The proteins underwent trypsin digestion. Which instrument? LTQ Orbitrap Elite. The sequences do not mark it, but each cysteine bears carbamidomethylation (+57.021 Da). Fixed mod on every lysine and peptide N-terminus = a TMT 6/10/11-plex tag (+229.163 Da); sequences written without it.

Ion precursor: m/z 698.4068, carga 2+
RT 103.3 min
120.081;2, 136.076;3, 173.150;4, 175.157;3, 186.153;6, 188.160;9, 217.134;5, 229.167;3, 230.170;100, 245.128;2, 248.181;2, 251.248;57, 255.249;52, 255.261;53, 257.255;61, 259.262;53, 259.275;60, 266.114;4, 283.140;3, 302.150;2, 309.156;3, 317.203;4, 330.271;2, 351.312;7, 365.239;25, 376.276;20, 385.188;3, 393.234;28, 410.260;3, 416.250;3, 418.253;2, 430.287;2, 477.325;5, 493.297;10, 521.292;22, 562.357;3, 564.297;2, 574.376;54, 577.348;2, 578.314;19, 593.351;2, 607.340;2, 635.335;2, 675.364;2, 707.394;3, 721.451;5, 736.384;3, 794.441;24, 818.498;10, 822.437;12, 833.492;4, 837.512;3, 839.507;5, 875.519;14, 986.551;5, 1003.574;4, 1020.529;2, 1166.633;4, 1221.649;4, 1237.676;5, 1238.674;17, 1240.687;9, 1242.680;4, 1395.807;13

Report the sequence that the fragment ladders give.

A neutral mass of 1394.799 Da follows from the precursor at m/z 698.4068 with charge 2+.

Start at 19.018 (water plus a proton) and follow the y series from the C-terminus:
y1 376.276: +357.258 = K(+229.16)
y2 477.325: +101.049 = T
y3 574.376: +97.051 = P
y4 721.451: +147.075 = F
y5 818.498: +97.047 = P
y6 875.519: +57.021 = G
y7 1003.574: +128.055 = Q
Difference between MH+ and the last y ion: 392.23 = Y with the terminal +229.16

We read the b series from the N-terminus, starting from a proton (1.007):
b1 393.234: +392.227 = Y with the terminal +229.16
b2 521.292: +128.058 = Q
b3 578.314: +57.022 = G
b4 675.364: +97.050 = P
b5 822.437: +147.073 = F
b7 1020.529: +198.092 = possibly P + T (order not shown)
MH+ less water exceeds the last b ion by 357.27, corresponding to K(+229.16)

The match is the peptide YQGPFPTK. Its calculated mass is 1394.796 Da.

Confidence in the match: 0.99
Matched peaks: 376.276 [y1] | 477.325 [y2] | 574.376 [y3] | 721.451 [y4] | 818.498 [y5] | 875.519 [y6] | 1003.574 [y7] | 393.234 [b1] | 521.292 [b2] | 578.314 [b3] | 675.364 [b4] | 822.437 [b5] | 1020.529 [b7] | 986.551 [y7-NH3] | 365.239 [a1] | 493.297 [a2] | 794.441 [a5] | 1395.807 [precursor] | 283.140 [int(QGP)] | 302.150 [int(GPF)] | 120.081 [F immonium] | 136.076 [Y immonium] | 230.170 [intact tag]